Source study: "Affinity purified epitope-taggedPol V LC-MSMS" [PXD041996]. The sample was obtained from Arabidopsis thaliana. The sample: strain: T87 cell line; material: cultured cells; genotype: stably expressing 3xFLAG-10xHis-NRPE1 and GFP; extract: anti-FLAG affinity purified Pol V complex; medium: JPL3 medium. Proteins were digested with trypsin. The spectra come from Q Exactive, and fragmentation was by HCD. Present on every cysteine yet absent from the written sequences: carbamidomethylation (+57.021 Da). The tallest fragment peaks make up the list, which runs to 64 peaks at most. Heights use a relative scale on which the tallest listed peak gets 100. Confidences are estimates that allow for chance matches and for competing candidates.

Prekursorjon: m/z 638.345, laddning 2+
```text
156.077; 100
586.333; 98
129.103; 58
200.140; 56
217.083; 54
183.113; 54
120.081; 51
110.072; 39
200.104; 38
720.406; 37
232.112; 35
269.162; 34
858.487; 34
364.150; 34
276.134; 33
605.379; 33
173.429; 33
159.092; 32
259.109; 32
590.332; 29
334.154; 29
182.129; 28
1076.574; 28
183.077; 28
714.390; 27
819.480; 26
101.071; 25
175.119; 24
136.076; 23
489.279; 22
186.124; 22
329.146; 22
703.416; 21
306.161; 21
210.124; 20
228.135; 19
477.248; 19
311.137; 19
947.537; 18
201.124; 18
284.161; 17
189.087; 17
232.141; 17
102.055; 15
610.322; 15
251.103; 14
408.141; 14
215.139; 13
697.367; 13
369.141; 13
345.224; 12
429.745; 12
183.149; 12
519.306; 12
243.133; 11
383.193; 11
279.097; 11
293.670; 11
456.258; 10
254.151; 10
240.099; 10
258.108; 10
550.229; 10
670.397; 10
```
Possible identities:
1. AQEQVDFIIGR (prob. 90%)
Mods: none
Chemical formula: C56H90N16O18
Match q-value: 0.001
Observed mass: 1274.675 Da
Order not fixed by the main ion series: A1-Q2, F7-I8
Marked peaks:
120.081,immonium F
200.104,b2
720.406,y6
605.379,y5
1076.574,y9
183.077,b2-NH3
819.480,y7
101.071,immonium Q
175.119,y1
329.146,b3
311.137,b3-H2O
947.537,y8
232.141,y2
102.055,immonium E
345.224,y3